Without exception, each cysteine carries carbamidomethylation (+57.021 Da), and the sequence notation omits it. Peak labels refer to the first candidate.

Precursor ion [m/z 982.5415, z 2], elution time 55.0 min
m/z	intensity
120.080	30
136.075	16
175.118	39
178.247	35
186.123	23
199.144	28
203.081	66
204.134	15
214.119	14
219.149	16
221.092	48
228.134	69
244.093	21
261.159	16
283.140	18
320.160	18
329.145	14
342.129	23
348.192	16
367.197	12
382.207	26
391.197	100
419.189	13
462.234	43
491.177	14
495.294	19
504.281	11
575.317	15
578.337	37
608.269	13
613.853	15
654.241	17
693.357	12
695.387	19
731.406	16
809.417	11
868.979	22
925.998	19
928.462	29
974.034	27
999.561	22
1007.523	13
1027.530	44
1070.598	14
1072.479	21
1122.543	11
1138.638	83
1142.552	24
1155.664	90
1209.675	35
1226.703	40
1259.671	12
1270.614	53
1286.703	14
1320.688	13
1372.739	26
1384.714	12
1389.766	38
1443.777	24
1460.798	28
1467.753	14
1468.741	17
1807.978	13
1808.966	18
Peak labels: 136.08 (Imm-Y), 175.12 (y1), 228.13 (b2), 348.19 (int(YLA)), 391.20 (b3), 462.23 (int(NYLA)), 504.28 (b4), 575.32 (b5), 578.34 (y10++), 613.85 (y11++), 695.39 (y12++), 809.42 (b7), 868.98 (y15++), 926.00 (y16++), 974.03 (prec-NH3++), 1138.64 (y10-NH3), 1155.66 (y10), 1209.68 (y11-NH3), 1226.70 (y11), 1443.78 (y13-NH3), 1460.80 (y13)
Assignment: INYLAYAPEIAAVMLRR (99%)
Formula: C90H146N24O23S
Monoisotopic mass: 1963.0713 Da
Precursor mass error: -1.5 ppm
Bonds covered: 8 of 16
Precursor neutral mass: 1963.068 Da
Residues the ladder does not order: P8-R16

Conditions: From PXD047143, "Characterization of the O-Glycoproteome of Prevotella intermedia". The sample was sourced from Prevotella intermedia ATCC 25611 = DSM 20706. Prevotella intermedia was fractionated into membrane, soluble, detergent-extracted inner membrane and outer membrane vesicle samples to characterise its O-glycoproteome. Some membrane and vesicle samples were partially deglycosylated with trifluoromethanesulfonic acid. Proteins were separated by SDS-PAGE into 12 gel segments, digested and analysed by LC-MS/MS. Sample conditions: strain: ATCC 25611. Proteins were subjected to digestion with trypsin. The data come from Orbitrap Fusion Lumos.